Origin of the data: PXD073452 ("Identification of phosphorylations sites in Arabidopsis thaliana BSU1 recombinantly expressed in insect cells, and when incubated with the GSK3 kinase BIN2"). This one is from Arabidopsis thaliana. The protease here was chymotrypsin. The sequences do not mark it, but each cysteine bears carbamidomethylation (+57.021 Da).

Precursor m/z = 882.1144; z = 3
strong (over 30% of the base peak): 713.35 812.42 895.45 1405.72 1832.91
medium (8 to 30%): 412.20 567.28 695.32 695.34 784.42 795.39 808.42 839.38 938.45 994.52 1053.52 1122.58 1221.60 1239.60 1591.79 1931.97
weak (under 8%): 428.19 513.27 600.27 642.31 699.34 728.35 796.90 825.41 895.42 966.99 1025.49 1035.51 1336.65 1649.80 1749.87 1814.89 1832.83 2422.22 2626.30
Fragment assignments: 567.28 y5, 695.34 y6 +Q, 808.42 y7 +L, 895.45 y8 +S, 994.52 y9 +V, 1122.58 y10 +Q, 1405.72 y12 +PW, 1591.79 y13 +W, 1832.91 y16 +PGS, 1931.97 y17 +V, 513.27 b5, 642.31 b6 +E, 713.35 b7 +A, 812.42 b8 +V, 1053.52 b11 +PGS, 1239.60 b12 +W, 1336.65 b13 +P, 1749.87 b16 +WQV, 2422.22 b22, 1814.89 y16-H2O, 795.39 b8-NH3, 1035.51 b11-H2O, 1221.60 b12-H2O, 784.42 a8, 412.20 internal PWQ, 428.19 internal PGSW
Best candidate: IVNGEEAVPGSWPWQVSLQDKTGF
Confidence: confident, 99%
Lower-ranked matches: -
PTMs: none | Chemical formula: C121H178N30O37 | Monoisotopic mass: 2643.2969 Da | Error: +9.2 ppm | Explained intensity: 85% | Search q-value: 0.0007 | Protein: Chymotrypsinogen A (P00766) | Position in protein: 16-39 | Measured neutral mass: 2643.321 Da | Peptide ends: one end was not made by the enzyme